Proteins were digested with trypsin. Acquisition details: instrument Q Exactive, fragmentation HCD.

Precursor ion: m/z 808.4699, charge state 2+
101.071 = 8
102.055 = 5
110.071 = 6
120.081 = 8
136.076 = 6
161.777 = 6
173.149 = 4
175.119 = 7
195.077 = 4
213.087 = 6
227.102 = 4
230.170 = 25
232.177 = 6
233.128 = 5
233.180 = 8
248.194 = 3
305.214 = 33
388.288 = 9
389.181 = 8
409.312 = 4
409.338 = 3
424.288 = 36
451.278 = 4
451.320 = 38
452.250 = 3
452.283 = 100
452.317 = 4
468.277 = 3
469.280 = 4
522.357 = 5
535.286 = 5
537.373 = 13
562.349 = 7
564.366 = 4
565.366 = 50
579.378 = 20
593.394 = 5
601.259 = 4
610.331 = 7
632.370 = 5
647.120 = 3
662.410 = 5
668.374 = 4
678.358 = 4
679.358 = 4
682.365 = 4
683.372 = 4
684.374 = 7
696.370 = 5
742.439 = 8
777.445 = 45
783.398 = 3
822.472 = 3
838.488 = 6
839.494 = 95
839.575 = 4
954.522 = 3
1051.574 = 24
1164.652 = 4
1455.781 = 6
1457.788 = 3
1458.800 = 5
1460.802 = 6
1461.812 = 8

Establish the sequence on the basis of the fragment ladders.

Neutral precursor mass: 1614.925 Da, from m/z 808.4699 at charge 2+.

y ions, from the C-terminus, starting at water plus a proton (19.018):
y1 451.320: +432.302 = K(+304.21)
y2 579.378: +128.058 = Q
y3 742.439: +163.061 = Y
y4 839.494: +97.055 = P
y5 954.522: +115.028 = D
y6 1051.574: +97.052 = P
y7 1164.652: +113.078 = L/I
Difference between MH+ and the last y ion: 451.28 = F with the terminal +304.21

b series read N-terminus first; origin at a proton (1.007):
b1 452.283: +451.276 = F with the terminal +304.21
b2 565.366: +113.083 = L/I
b4 777.445: +212.079 = a gap (could be D + P, in either order)

Calculated mass 1614.927 Da; matched peptide [TMTpro]-FLPDPYQK[TMTpro]. Note that the steps do not separate L from I.

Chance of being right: 99%
Assigned peaks:
  452.283 b1
  839.494 y4
  565.366 b2
  777.445 b4
  451.320 y1
  424.288 a1
  305.214 whole tag
  1051.574 y6
  579.378 y2
  537.373 a2
  389.181 internal-PYQ
  120.081 imm. F
  101.071 imm. Q
  742.439 y3
  562.349 y2-NH3
  136.076 imm. Y
  213.087 internal-PD
  1164.652 y7
  601.259 internal-PDPYQ
  954.522 y5
  822.472 y4-NH3